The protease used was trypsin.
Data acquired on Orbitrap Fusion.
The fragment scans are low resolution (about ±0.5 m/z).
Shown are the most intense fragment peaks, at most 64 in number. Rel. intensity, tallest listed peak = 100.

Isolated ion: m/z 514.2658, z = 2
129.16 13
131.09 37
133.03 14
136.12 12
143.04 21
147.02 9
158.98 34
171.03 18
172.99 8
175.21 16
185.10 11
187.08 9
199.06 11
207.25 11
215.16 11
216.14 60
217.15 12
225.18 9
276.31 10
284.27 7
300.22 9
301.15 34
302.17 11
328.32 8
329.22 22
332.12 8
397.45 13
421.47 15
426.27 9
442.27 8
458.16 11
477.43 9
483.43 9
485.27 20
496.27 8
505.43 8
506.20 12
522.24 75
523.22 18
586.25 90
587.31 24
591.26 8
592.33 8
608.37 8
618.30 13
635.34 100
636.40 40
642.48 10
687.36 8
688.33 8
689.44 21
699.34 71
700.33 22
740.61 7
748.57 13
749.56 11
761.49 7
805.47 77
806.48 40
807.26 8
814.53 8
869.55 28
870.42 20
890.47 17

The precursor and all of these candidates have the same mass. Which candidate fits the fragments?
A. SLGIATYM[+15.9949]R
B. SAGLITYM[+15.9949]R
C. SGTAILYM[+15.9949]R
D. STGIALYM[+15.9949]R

Candidate B. Count the b and y ions that match: 5 for A, 9 for B, 3 for C and 2 for D.

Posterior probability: 0.99
Assignments:
a2	131.09
immonium Y	136.12
b2	158.98
y1	175.21
b3	216.14
b4	329.22
b5	442.27
y3	485.27
precursor-H2O++	505.43
y4	586.25
y4 isotope	587.31
b7-H2O	688.33
y5	699.34
y5 isotope	700.33
y7	869.55
y7 isotope	870.42